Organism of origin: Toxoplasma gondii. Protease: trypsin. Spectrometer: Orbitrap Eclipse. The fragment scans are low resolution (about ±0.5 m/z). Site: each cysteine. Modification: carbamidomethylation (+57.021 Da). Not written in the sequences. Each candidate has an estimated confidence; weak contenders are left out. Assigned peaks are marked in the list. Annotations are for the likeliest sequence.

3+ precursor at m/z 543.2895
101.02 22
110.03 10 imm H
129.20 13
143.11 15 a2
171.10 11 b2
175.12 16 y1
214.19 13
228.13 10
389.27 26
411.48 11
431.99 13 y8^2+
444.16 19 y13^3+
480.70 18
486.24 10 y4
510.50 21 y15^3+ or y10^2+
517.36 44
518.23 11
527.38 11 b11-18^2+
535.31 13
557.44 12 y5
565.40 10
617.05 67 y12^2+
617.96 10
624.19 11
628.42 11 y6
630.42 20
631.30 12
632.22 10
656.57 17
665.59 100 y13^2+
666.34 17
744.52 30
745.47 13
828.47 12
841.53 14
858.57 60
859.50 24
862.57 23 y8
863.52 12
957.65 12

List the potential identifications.
VAQPPDSAPHAATLPR 99%

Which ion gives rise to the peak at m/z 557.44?
At m/z 557.44 the ion is y5, which denotes the last 5 residues (ATLPR), charge 1+.